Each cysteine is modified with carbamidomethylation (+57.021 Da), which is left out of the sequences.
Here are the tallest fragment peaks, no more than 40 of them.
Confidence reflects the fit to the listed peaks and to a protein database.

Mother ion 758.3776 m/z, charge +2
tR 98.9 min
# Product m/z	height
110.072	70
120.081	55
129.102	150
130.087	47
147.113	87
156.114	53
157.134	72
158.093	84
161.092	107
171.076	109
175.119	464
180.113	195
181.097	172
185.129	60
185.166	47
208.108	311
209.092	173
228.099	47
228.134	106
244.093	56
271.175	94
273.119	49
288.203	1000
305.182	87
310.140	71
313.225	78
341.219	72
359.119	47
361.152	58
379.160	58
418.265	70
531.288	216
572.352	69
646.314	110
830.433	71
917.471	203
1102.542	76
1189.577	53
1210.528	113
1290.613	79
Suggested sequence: QPTSGQSAIDQDIR
ID confidence: secure, 99%
PTMs: none
Mass error: +5.4 ppm
Share of listed intensity explained: 66%
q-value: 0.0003
Neutral mass: 1514.741 Da
Termini: one end was not made by the enzyme
Stretches of unproven order: Q1-P2, G5-Q6, A8-I9, Q11-D12
Fragment matches:
288.203 y2
175.119 y1
208.108 b2-H2O
531.288 y4
917.471 y8
209.092 b2-NH3
1210.528 b12-H2O
646.314 y5
271.175 y2-NH3
158.093 y1-NH3
1290.613 y12
1102.542 y10
157.134 AI-CO internal
310.140 b3-NH3
830.433 y7
185.129 AI internal
244.093 DQ internal
1189.577 y11
273.119 SGQ internal
359.119 DQD internal

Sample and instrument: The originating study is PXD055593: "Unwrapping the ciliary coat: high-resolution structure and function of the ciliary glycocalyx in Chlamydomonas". The sample derives from Chlamydomonas reinhardtii. Experimental condition: strain: M32; genotype: wild type; material: isolated cilia. The digest was prepared with trypsin. Fragmentation: HCD; instrument: Q Exactive HF.